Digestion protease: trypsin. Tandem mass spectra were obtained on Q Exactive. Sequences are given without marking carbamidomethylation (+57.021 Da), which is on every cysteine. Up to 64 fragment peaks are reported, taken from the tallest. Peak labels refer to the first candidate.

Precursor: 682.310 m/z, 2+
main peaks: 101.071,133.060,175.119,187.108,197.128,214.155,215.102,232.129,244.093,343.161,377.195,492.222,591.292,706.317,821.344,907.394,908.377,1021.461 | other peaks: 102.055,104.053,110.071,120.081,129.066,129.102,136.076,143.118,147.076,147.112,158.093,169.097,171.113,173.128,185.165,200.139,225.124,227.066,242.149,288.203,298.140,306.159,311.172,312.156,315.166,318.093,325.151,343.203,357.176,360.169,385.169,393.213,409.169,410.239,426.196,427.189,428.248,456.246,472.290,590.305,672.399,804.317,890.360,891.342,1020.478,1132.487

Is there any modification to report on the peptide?
Yes, the peptide has deamidation on N6 and deamidation on N9.

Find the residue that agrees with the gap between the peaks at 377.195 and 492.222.
The residue mass of asparagine (N) with deamidation is 115.027, which matches the gap of 115.027.

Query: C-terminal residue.
Residue: arginine (R).

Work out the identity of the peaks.
101.071	imm. Q
908.377	y8
343.161	b3
244.093	DQ internal
821.344	y7
215.102	b2
377.195	y3
1021.461	y9
591.292	y5
175.119	y1
187.108	a2
706.317	y6
214.155	QL-CO internal
492.222	y4
242.149	QL internal
357.176	DQL internal
315.166	a3
428.248	a4
1132.487	y10-NH3
306.159	y2
325.151	b3-H2O
890.360	y8-H2O
456.246	b4
318.093	SN[Deamidated]D internal
104.053	imm. M
804.317	y7-NH3
891.342	y8-NH3
158.093	y1-NH3
360.169	y3-NH3

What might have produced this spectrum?
VDQLSN[Deamidated]DVN[Deamidated]AMR, 99%